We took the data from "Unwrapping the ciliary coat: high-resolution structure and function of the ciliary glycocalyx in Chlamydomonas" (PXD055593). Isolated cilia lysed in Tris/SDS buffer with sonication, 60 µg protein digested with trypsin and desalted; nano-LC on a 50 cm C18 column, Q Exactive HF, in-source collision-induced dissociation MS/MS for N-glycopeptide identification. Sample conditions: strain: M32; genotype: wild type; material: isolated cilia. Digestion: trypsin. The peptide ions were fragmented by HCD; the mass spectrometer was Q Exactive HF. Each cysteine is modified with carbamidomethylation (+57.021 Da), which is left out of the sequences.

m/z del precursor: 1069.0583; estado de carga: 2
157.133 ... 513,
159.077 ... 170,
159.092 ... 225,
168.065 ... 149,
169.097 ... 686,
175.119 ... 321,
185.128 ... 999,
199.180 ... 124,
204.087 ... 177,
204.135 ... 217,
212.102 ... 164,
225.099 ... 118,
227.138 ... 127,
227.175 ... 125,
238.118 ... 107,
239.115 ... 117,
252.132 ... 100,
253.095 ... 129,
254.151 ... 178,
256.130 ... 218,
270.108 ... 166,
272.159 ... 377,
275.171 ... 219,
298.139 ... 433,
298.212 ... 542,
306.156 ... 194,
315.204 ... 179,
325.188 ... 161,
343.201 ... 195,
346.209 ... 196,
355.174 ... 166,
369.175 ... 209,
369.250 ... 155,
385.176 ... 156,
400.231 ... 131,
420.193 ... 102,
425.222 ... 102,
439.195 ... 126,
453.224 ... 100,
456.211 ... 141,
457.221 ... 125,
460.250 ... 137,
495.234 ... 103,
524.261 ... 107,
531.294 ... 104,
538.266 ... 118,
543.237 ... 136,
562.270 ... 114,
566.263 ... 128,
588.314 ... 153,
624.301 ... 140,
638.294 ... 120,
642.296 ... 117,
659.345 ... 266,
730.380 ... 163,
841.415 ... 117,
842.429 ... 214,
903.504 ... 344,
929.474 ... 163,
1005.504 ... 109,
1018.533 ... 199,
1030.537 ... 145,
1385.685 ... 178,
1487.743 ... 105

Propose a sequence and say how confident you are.
AIIASPAEPAWTAQAAGANAAGK - 99%

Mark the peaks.
157.13 a2, 159.09 imm. W, 185.13 b2, 204.14 y2, 238.12 internal ASP-H2O, 254.15 internal IAS-H2O, 256.13 internal ASP, 272.16 internal IAS, 275.17 y3, 298.14 internal PAE, 298.21 b3, 346.21 y4, 355.17 internal PAW, 369.18 internal AEPA, 369.25 b4, 460.25 y5, 531.29 y6, 588.31 y7, 659.35 y8, 730.38 y9, 841.42 y18++, 903.50 b10-H2O, 929.47 y11, 1030.54 y12

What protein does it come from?
Uncharacterized protein (CHLRE_04g215250v5, A0A2K3DTS5), residues 841 to 863.